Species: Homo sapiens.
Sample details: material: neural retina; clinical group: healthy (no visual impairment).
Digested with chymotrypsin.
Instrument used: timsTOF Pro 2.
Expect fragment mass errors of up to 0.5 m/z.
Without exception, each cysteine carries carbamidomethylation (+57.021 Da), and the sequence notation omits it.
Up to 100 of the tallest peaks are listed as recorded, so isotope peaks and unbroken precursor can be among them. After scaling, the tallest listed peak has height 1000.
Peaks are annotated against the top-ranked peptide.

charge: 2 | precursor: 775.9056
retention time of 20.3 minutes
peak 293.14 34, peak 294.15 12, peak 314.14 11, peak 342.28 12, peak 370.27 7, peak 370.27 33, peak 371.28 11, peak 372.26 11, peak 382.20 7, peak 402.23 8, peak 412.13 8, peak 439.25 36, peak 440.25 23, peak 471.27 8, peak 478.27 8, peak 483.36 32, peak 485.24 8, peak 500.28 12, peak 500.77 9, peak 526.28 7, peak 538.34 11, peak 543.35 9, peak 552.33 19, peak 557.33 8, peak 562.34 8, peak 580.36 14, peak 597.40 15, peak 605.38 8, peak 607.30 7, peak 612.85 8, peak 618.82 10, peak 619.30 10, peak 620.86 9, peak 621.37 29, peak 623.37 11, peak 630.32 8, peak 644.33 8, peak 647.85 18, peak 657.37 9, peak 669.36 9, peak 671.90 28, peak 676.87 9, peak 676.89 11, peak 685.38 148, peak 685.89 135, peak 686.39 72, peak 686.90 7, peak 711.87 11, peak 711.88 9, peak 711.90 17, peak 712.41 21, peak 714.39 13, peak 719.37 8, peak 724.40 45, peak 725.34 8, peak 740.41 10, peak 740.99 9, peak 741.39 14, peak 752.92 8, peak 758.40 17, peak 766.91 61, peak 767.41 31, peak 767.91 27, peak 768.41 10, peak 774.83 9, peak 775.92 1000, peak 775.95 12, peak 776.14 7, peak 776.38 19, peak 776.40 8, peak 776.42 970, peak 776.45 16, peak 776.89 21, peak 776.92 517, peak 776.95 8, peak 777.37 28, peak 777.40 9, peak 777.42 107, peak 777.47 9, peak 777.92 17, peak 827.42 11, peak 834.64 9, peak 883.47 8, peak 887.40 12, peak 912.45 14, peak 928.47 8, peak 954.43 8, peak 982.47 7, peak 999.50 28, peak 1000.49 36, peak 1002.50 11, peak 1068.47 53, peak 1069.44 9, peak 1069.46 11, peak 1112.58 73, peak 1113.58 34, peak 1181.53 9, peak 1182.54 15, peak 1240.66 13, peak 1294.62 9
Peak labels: 685.38 b13²⁺; 1112.58 b11; 766.91 p-H2O²⁺; 1068.47 y9; 724.40 y6; 439.25 y3; 293.14 y2-H2O; 1113.58 b11 isotope; 370.27 b4; 483.36 b5; 999.50 b10; 712.41 b7; 552.33 y4; 647.85 y11²⁺; 711.90 y12²⁺; 597.40 b6; 580.36 b6-NH3; 1240.66 b12; 500.28 b10²⁺; 342.28 a4; 371.28 b4 isotope; 623.37 y5; 827.42 b8; 740.41 y13²⁺; 1069.44 y9 isotope; 1181.53 y10; 1294.62 y11; 725.34 y6 isotope; 954.43 y8; 928.47 b9; 605.38 y5-H2O; 982.47 b10-NH3
Assignment: AGKILNDDTALKEY
Confidence: 99%
Modifications: none; Intensity explained: 19%; Backbone bonds with an ion: 13 of 13; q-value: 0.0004; Residues the ladder does not order: none